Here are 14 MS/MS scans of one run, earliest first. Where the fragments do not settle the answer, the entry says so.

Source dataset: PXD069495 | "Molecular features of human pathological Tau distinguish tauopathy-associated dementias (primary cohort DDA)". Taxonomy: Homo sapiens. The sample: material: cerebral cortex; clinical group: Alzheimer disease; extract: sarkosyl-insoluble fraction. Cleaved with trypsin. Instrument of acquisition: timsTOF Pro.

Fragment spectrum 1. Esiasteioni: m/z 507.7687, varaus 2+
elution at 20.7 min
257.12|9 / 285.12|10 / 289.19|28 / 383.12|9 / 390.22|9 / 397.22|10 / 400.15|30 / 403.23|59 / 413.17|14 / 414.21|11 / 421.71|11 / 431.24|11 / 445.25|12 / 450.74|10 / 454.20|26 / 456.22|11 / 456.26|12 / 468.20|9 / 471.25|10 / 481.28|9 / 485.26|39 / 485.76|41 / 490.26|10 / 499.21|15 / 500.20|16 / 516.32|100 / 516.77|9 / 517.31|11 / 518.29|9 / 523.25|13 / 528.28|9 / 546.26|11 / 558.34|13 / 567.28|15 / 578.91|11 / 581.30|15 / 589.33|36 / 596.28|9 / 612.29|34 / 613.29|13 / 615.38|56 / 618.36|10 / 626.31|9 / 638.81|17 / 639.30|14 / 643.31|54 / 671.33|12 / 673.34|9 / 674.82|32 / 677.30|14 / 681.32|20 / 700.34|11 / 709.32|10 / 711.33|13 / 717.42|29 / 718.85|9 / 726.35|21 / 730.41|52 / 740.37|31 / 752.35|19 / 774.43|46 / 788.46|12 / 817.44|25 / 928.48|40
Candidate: NT[Dehydrated]SDVINAAK (prob. 85%)
Mods: dehydration on T2
Precursor error: +8.5 ppm
Explained intensity: 36%
Identified fragments:
mz,ion
257.12,a3+
285.12,b3+
289.19,y3+
383.12,b4-NH3+
400.15,b4+
403.23,y4+
450.74,y9++
499.21,b5+
516.32,y5+
612.29,b6+
615.38,y6+
709.32,b7-NH3+
726.35,b7+
730.41,y7+
817.44,y8+

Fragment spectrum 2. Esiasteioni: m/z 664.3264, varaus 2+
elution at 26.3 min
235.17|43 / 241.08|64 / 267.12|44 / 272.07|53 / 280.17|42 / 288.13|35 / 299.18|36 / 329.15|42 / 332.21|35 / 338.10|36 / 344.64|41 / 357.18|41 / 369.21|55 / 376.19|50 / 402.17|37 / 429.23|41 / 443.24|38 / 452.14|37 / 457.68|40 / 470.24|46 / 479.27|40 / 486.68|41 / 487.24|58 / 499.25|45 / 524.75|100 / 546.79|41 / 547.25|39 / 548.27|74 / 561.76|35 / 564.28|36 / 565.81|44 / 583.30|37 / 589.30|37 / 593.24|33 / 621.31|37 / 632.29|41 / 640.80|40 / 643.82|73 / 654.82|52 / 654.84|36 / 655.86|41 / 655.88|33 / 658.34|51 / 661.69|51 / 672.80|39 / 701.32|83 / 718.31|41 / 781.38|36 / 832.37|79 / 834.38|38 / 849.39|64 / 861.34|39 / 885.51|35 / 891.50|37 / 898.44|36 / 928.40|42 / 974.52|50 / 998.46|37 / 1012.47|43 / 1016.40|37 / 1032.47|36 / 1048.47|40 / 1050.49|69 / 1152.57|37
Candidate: no reliable match

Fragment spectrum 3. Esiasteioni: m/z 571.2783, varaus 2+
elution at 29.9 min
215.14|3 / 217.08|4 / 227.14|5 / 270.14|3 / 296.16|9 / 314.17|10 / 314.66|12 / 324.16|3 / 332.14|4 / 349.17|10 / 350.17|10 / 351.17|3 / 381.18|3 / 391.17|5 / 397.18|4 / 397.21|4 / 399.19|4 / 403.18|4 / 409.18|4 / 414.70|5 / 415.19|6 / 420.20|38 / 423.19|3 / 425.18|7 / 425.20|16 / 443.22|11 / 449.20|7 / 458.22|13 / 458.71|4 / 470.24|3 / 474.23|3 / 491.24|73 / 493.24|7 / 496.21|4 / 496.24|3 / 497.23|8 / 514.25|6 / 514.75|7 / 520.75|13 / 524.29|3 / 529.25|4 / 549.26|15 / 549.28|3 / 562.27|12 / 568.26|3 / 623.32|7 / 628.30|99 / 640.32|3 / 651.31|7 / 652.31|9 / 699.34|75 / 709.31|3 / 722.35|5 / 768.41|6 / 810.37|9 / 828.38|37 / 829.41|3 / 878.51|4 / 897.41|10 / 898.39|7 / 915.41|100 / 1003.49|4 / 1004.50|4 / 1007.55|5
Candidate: EAIEAHAKDTG (prob. 30%)
Identified fragments:
mz,ion
217.08,internal DT
296.16,b3-H2O+
314.17,b3+
314.66,y6++
350.17,y7++
403.18,y4-NH3+
409.18,internal EAHA
414.70,y8++
420.20,y4+
425.20,b4-H2O+
443.22,b4+
474.23,y5-NH3+
491.24,y5+
496.24,b5-H2O+
514.25,b5+
562.27,parent-H2O++
628.30,y6+
651.31,b6+
699.34,y7+
722.35,b7+
810.37,y8-H2O+
828.38,y8+

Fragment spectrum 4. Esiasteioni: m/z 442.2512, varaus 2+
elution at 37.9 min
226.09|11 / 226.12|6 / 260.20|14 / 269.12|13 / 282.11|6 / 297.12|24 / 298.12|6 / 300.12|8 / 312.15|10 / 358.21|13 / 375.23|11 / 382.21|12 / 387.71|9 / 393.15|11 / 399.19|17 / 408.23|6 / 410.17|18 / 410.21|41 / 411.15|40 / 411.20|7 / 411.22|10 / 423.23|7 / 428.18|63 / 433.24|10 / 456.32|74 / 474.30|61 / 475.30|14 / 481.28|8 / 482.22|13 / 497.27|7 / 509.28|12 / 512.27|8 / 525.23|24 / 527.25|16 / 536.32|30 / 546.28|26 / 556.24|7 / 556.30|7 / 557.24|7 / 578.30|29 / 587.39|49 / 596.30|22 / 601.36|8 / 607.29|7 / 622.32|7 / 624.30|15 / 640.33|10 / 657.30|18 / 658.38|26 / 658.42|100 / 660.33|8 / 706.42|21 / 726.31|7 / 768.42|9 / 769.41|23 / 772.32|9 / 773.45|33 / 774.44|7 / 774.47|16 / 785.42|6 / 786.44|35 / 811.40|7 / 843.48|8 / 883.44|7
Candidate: QD[Dehydrated]ALVSLR (prob. 65%)
Identified fragments:
mz,ion
226.09,b2+
269.12,a3+
297.12,b3+
358.21,y3-NH3+
375.23,y3+
382.21,a4+
410.21,b4+
433.24,parent-H2O++
474.30,y4+
509.28,b5+
578.30,b6-H2O+
587.39,y5+
596.30,b6+
658.42,y6+

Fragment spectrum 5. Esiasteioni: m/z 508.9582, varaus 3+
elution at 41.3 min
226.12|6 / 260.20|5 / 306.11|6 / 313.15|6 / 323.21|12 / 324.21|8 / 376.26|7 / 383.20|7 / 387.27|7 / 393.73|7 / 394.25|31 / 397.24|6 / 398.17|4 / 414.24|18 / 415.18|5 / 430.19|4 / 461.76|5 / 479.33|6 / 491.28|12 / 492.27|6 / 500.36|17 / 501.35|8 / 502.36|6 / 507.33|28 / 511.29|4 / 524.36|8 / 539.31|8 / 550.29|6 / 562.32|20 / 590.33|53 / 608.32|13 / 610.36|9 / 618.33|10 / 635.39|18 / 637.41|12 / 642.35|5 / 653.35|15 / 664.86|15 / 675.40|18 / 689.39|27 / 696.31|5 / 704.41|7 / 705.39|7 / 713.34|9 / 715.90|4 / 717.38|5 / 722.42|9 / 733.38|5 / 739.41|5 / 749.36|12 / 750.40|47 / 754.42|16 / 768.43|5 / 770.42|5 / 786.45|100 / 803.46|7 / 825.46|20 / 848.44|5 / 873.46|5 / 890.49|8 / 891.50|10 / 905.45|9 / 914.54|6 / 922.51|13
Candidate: PVIDADKPVSSQLR (prob. 85%)
Mods: none
Precursor error: +14.4 ppm
Explained intensity: 31%
Termini: one end was not made by the enzyme
Identified fragments:
mz,ion
393.73,y7++
415.18,internal IDAD
430.19,internal DADK
590.33,y5+
608.32,y11++
664.86,y12++
689.39,y6+
705.39,y13-H2O++
739.41,b7+
768.43,y7-H2O+
786.45,y7+
914.54,y8+

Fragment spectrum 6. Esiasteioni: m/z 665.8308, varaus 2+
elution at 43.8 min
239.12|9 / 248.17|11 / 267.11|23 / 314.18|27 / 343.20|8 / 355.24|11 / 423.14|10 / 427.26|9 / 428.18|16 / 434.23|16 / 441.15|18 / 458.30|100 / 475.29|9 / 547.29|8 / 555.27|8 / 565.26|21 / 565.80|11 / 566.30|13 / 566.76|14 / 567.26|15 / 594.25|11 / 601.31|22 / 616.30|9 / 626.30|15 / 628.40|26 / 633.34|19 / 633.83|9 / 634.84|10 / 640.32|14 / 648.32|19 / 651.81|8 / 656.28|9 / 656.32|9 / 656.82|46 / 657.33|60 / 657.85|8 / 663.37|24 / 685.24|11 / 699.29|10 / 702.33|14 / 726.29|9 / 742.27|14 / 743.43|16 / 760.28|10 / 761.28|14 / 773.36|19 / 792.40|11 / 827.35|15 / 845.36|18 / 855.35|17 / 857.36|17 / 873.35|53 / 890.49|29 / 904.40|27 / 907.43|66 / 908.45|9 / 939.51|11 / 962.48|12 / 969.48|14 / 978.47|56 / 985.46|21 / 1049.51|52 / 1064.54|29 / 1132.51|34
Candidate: EHC[Propionamide]FDGIPITK (prob. 99%)
Mods: propionamide on C3
Precursor error: +6.3 ppm
Explained intensity: 42%
Identified fragments:
mz,ion
239.12,a2+
248.17,y2+
267.11,b2+
423.14,b3-H2O+
428.18,b7-H2O++
441.15,b3+
458.30,y4+
601.31,y10++
628.40,y6+
656.82,parent-H2O++
657.33,parent-H2O++ 13C
685.24,b5-H2O+
742.27,b6-H2O+
743.43,y7+
760.28,b6+
845.36,a7+
855.35,b7-H2O+
873.35,b7+
890.49,y8+
1064.54,y9+

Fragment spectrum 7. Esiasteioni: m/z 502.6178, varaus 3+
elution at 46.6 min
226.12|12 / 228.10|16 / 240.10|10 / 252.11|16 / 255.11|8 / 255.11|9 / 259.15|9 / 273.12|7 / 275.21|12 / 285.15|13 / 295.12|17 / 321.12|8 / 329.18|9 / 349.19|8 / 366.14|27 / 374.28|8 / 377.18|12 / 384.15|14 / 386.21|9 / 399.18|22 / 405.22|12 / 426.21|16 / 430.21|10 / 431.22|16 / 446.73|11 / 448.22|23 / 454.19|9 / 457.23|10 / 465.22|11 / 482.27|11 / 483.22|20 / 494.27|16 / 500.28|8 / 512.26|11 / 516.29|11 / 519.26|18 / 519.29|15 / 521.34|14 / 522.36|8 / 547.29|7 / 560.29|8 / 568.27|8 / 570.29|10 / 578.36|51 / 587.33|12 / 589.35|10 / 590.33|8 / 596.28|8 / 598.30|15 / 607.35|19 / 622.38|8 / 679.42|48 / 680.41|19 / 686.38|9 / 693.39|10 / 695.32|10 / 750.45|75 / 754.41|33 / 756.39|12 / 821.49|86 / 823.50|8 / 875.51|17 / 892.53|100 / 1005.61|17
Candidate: VEGAGSIAAATGFVKK (prob. 99%)
Mods: none
Precursor error: +4.4 ppm
Explained intensity: 45%
Termini: one end was not made by the enzyme
Identified fragments:
mz,ion
273.12,internal GAGS
275.21,y2+
329.18,internal AGSI
374.28,y3+
377.18,internal ATGF
405.22,internal TGFV
483.22,b6-H2O+
521.34,y4+
578.36,y5+
679.42,y6+
750.45,y7+
756.39,b9+
821.49,y8+
875.51,y9-NH3+
892.53,y9+
1005.61,y10+

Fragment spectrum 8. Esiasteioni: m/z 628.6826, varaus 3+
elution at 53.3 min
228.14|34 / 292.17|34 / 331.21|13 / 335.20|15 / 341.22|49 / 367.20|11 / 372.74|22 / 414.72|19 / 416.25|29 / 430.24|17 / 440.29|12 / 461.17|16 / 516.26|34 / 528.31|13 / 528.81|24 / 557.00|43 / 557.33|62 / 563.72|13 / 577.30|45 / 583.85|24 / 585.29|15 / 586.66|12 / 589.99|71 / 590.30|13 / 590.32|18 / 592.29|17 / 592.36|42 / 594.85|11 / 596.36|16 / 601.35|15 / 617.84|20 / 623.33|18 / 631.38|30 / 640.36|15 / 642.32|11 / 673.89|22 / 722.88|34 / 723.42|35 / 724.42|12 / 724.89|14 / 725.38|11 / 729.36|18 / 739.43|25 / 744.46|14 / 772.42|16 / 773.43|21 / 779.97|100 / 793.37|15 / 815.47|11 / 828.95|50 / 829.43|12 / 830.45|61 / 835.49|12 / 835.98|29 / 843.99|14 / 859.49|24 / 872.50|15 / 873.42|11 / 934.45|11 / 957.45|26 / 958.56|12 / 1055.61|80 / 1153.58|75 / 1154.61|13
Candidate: VQIVYKPVDLSKVTS[Phospho]K (prob. 55%) or VQIVYKPVDLSKVT[Phospho]SK (prob. 35%) or VQIVYKPVDLS[Phospho]KVTSK (prob. 5%)
Identified fragments under the best match:
mz,ion
228.14,b2+
292.17,internal YK
341.22,b3+
372.74,y7-H3PO4++
416.25,y4-H3PO4+
440.29,b4+
528.31,y10-H3PO4++
577.30,y10++
592.36,y11-H3PO4++
631.38,y6-H3PO4+
642.32,y5+
673.89,y12-H3PO4++
722.88,y12++
723.42,y13-H3PO4++
729.36,y6+
744.46,y7-H3PO4+
772.42,y13++
779.97,y14-H3PO4++
828.95,y14++
843.99,y15-H3PO4++
859.49,y8-H3PO4+
957.45,y8+
958.56,y9-H3PO4+
1055.61,y10-H3PO4+
1153.58,y10+

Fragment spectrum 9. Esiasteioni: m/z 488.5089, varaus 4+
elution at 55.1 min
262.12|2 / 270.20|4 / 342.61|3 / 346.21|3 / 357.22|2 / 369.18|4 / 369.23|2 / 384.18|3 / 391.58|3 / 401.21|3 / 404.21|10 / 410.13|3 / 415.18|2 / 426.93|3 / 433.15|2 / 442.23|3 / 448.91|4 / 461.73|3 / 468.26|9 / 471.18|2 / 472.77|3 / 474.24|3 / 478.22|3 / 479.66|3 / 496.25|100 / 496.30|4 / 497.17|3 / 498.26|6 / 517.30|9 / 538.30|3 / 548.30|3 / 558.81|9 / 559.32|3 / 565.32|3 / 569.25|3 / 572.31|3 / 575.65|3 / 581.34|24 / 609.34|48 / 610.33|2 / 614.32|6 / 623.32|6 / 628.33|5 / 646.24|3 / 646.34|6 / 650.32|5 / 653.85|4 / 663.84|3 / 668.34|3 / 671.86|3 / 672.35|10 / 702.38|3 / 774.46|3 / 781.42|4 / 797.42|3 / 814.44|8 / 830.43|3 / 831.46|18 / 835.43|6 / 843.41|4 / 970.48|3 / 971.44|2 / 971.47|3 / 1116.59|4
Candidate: [Glu->pyro-Glu]-EDLRLPEGDLGKEIEQK (prob. 70%)
Identified fragments:
mz,ion
270.20,internal LR
404.21,y3+
415.18,internal EGDL
468.26,a4+
472.77,y8++
496.25,b4+
517.30,y4+
558.81,y10++
575.65,y15+++
581.34,a5+
609.34,b5+
614.32,y11-H2O++
623.32,y11++
628.33,y5-H2O+
646.34,y5+
671.86,y12++
797.42,y14-H2O++
814.44,y7-NH3+
831.46,y7+
835.43,b7+
1116.59,y10+

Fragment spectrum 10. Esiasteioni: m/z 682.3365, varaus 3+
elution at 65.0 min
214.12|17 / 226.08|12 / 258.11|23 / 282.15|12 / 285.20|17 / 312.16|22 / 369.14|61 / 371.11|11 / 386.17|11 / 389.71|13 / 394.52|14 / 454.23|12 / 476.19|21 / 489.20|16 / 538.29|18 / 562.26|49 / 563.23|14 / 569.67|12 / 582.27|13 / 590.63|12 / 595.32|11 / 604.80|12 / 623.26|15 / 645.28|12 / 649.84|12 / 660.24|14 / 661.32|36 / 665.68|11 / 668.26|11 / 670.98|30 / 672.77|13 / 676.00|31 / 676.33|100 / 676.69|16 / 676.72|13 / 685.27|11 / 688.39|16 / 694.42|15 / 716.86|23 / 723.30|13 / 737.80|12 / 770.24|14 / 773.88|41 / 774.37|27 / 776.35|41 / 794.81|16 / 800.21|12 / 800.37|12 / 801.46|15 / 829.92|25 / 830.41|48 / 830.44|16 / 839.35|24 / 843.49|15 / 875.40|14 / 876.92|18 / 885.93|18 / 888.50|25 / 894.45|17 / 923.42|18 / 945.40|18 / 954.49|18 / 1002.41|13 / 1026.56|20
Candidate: QEQIDN[Deamidated]QYHSLLELGEK (prob. 50%) or QEQIDNQ[Deamidated]YHSLLELGEK (prob. 15%)
Identified fragments under the best match:
mz,ion
258.11,b2+
369.14,b3-NH3+
386.17,b3+
649.84,y11-H2O++
676.33,parent-H2O+++
688.39,y6+
773.88,y13++
800.37,b13++
830.41,y14++
839.35,b7-H2O+
876.92,b15-NH3++
885.93,y15-NH3++
888.50,y8+
894.45,y15++
1002.41,b8-H2O+

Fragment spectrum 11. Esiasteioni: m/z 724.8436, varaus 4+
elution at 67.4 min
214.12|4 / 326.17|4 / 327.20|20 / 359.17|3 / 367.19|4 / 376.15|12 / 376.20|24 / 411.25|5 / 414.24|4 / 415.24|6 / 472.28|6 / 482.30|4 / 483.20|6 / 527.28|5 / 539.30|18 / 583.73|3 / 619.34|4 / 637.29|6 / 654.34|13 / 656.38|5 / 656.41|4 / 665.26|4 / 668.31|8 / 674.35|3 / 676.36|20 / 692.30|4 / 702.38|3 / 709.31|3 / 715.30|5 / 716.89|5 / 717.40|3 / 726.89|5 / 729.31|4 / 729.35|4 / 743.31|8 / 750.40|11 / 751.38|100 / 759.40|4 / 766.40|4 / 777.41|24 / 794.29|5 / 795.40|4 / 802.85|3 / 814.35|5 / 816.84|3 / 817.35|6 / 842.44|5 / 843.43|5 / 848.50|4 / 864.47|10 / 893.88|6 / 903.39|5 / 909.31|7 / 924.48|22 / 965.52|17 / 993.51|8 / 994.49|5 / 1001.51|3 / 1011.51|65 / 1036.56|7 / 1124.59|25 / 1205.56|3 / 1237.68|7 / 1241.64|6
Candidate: LDPYDSSEDDKEYVGFATLPN[Deamidated]QVHR (prob. 90%)
Mods: deamidation on N21
Precursor error: +8.8 ppm
Explained intensity: 34%
Identified fragments:
mz,ion
326.17,b3+
376.15,internal DPY
376.20,y6++
411.25,y3+
539.30,y4+
654.34,y5+
751.38,y6+
864.47,y7+
965.52,y8+
1036.56,y9+

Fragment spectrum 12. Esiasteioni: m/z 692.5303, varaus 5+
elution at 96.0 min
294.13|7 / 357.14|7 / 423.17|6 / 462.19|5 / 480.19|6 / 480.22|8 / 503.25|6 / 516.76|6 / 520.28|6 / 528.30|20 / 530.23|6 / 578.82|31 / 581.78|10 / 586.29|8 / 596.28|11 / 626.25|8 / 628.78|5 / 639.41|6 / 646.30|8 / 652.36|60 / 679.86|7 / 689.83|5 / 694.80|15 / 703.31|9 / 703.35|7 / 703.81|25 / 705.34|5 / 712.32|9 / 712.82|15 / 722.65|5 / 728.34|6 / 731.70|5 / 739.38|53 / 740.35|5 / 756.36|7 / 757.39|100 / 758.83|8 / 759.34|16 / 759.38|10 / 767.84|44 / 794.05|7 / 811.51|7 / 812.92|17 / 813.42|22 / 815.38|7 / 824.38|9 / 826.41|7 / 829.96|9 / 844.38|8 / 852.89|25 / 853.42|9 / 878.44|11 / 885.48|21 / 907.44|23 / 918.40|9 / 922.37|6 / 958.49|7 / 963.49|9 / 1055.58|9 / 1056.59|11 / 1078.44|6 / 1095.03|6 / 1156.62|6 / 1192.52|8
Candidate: no peptide assigned

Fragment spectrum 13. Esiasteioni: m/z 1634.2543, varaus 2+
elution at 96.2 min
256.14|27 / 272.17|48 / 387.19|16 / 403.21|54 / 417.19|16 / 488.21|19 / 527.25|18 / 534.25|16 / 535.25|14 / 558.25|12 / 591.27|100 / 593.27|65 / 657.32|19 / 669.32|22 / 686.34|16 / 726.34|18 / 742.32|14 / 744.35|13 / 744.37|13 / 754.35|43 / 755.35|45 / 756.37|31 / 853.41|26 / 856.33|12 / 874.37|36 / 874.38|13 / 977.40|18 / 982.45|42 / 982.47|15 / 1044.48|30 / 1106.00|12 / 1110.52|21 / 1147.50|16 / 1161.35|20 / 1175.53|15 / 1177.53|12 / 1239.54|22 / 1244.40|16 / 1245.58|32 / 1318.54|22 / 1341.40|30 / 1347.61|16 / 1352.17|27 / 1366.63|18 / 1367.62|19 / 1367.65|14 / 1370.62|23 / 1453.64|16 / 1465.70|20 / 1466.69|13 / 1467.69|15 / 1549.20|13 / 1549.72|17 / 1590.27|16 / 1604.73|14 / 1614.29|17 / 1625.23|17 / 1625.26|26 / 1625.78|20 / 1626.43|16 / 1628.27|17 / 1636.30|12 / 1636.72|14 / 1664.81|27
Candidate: VAEDLESEGLMAEEVQAVQQQEVYGMMPR picked at isotope +1 (prob. 45%) or VAEDLESEGLMAEEVQAVQQ[Deamidated]QEVYGMMPR (prob. 10%)
Identified fragments under the best match:
mz,ion
272.17,y2+
387.19,internal SEGL
403.21,y3+
534.25,y4+
591.27,y5+
657.32,b6+
726.34,b7-H2O+
744.35,b7+
754.35,y6+
755.35,y6+ 13C
853.41,y7+
982.45,y8+
1110.52,y9+
1245.58,b12+
1366.63,y11+
1367.62,y11+ 13C
1465.70,y12+
1625.23,parent-NH3++
1664.81,y14+

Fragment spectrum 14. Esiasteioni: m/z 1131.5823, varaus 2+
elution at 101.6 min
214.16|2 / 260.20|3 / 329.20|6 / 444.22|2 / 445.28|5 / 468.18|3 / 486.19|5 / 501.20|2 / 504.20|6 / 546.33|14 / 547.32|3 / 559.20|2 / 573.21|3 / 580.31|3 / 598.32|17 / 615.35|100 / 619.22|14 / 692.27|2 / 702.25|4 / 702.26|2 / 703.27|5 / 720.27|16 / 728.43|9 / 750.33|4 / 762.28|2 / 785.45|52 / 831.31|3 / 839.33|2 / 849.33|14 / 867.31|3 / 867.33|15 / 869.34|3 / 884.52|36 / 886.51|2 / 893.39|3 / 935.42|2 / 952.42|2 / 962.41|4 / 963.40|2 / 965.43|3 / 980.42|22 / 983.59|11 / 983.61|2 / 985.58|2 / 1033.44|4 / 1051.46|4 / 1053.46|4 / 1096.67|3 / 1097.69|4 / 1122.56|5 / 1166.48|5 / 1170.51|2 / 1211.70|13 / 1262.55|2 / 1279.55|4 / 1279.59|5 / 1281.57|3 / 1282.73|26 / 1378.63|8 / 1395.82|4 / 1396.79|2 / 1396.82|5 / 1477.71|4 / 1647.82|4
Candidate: MSLSSMEVDVQAPRAKLDGAR picked at isotope +1 (prob. 30%) or MSLSSMEVDVQ[Deamidated]APRAKLDGAR (prob. 25%)
Identified fragments under the best match:
mz,ion
886.51,y8+
962.41,b9-H2O+
980.42,b9+
983.59,y9+
1122.56,parent-NH3++
1396.79,y13+